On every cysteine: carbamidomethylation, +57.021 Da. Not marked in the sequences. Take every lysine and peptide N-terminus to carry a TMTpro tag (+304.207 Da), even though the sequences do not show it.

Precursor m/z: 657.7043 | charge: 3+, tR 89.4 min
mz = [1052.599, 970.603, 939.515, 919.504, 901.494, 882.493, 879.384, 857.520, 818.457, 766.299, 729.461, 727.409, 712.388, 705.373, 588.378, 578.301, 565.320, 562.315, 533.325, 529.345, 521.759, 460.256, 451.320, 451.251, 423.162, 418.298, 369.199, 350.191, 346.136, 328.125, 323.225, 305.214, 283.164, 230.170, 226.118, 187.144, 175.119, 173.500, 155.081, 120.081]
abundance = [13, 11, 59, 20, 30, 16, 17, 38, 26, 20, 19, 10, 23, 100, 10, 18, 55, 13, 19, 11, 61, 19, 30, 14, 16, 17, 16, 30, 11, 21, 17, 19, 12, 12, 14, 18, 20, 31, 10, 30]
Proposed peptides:
1. IDGDITLGGLFPVHGR (prob. 99%)
Modifications: only the fixed ones | Error: +0.0 ppm | Cleavages seen: 11 of 15 | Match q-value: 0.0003 | Protein match: Metabotropic glutamate receptor 4 (Grm4, P31423) | Position in protein: 45-60 | Precursor neutral mass: 1970.091 Da | Order taken from the database: G3-D4, G9-L10, P12-V13, H14-G15
Assignments: 120.081 immonium F, 175.119 y1, 283.164 y5++, 305.214 tag ion, 369.199 y3, 418.298 b1, 533.325 b2, 565.320 y5, 705.373 b4, 712.388 y6, 818.457 b5, 882.493 y8, 901.494 b6-H2O, 919.504 b6, 939.515 y9, 1052.599 y10

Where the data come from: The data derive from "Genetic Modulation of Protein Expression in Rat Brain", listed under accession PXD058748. The sample was prepared from Rattus norvegicus. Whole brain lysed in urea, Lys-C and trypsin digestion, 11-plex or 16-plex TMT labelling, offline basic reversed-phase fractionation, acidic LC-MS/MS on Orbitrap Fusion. The enzyme used for digestion was trypsin. Fragmentation: HCD; instrument: Orbitrap Fusion.